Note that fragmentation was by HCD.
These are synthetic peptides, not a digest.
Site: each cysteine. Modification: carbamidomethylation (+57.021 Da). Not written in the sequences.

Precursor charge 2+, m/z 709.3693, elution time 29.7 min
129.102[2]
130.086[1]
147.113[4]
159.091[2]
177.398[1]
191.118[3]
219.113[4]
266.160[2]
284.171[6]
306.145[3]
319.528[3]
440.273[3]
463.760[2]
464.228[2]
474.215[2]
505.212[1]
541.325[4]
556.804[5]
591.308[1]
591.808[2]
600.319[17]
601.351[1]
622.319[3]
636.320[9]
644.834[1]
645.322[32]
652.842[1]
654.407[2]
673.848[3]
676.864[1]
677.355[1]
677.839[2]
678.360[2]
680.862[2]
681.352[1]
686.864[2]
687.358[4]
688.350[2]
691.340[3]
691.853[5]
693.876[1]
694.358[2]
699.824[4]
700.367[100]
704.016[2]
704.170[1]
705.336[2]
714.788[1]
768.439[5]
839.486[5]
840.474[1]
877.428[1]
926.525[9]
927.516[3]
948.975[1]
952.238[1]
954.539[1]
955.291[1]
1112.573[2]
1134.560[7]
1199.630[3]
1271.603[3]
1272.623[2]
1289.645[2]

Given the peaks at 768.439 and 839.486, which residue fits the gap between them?
They sit 71.047 apart, and that matches alanine (A) (residue mass 71.037).

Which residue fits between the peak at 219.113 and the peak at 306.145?
Gap: 87.032 | Match: serine (S) | Residue mass: 87.032

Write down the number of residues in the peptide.
The peptide has 12 residues.

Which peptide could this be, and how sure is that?
AFSWSANLTRHK (prob. 0.99)

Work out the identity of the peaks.
y1-H2O 129.102; y1-NH3 130.086; y1 147.113; immonium W 159.091; a2 191.118; b2 219.113; y2-H2O 266.160; y2 284.171; b3 306.145; y3 440.273; y8++ 463.760; b4-H2O 474.215; y4 541.325; y9++ 556.804; y10-H2O++ 591.308; y10-NH3++ 591.808; y10++ 600.319; b11++ 636.320; y5 654.407; y11++ 673.848; prec-H2O++ 700.367; y6 768.439; y7 839.486; b8 877.428; y8 926.525; b10 1134.560; y10 1199.630

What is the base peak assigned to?
The peak at m/z 700.367 belongs to prec-H2O++, i.e. the whole peptide after loss of water.

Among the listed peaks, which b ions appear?
b2, b3, b8, b10 and b11.

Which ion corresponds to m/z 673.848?
Ion: y11++. m/z: 673.848. Corresponds to the last 11 residues (FSWSANLTRHK), charge 2+.

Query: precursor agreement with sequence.
From the calculated m/z, 709.3704, an error of -1.5 ppm follows.